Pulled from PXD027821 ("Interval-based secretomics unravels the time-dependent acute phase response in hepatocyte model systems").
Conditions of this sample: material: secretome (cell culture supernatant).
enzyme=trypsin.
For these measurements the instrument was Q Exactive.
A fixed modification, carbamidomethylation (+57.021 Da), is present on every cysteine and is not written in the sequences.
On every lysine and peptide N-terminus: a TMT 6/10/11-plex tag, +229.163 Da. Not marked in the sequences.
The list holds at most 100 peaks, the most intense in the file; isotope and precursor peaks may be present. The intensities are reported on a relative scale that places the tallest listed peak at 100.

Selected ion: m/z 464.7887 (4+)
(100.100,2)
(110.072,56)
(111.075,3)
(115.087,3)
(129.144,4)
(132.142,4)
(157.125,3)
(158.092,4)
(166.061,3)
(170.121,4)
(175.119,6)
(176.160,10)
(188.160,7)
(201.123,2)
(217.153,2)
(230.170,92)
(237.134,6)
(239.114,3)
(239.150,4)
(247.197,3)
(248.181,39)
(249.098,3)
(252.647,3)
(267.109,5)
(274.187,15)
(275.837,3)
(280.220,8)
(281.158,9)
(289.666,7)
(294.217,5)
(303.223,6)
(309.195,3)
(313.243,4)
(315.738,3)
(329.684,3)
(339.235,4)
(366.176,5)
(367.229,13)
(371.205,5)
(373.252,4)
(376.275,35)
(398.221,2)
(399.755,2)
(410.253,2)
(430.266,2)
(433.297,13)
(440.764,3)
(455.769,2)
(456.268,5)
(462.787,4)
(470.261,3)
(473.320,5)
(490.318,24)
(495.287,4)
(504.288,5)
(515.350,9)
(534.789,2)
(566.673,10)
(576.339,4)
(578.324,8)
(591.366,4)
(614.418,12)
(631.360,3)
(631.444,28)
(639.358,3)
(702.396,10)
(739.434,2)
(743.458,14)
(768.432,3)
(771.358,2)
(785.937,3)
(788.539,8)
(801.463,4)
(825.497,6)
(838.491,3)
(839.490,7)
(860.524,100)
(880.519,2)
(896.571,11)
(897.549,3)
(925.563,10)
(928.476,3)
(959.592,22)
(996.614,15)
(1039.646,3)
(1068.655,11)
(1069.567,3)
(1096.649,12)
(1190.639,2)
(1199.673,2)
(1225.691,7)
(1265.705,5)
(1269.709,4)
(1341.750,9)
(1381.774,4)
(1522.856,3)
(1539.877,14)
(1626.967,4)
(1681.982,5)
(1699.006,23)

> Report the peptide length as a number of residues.
A total of 10 residues.

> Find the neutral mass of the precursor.
Evaluating 4 × (m/z − 1.00728) gives 1855.126 Da.

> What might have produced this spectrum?
KASDVHEVRK
Confidence in the match: 99%

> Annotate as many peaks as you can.
immonium H at 110.072, immonium H M+1 at 111.075, reporter ion at 129.144, cleaved tag at 230.170, b1++ at 294.217, VHE internal at 366.176, b3++ at 373.252, y1+ at 376.275, y5-NH3++ at 440.764, y2-NH3+ at 515.350, y3-NH3+ at 614.418, y3+ at 631.444, y4-NH3+ at 743.458, b4+ at 860.524, y5-NH3+ at 880.519, y5+ at 897.549, b5+ at 959.592, y6+ at 996.614, a6+ at 1068.655, b6+ at 1096.649, b7+ at 1225.691, y9+ at 1269.709